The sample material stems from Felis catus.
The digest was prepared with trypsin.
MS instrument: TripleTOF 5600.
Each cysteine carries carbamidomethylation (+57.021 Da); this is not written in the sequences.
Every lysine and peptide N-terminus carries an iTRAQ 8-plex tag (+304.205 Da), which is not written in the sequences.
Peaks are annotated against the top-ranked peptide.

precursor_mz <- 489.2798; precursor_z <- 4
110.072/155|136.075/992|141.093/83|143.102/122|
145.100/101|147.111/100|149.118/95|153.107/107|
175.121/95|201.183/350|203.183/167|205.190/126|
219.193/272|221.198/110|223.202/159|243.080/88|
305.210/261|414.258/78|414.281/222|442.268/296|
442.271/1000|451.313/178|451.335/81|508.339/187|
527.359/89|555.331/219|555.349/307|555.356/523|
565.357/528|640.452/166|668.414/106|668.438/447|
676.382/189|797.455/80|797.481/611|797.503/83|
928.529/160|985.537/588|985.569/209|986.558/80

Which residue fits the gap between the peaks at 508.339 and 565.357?
The spacing of 57.018 matches glycine (G), whose residue mass is 57.021.

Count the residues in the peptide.
It has 12 residues.

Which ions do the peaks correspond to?
110.072 imm(H) | 136.075 imm(Y) | 305.210 cleaved tag | 414.281 a1+ | 442.271 b1+ | 451.313 y1+ | 508.339 y2+ | 527.359 a2+ | 555.356 b2+ | 565.357 y3+ | 640.452 a3+ | 668.438 b3+ | 676.382 y4-NH3+ | 797.481 b4+ | 928.529 b5+ | 985.537 b6+

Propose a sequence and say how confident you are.
HLIEMGYLQGGK
Assignment confidence: 99%

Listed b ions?
b1, b2, b3, b4, b5 and b6.

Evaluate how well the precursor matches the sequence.
Calculated m/z 489.2815 implies an error of -3.4 ppm.

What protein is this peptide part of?
N-acylneuraminate cytidylyltransferase (CMAS, A0ABI7YXC5), residues 223 to 234.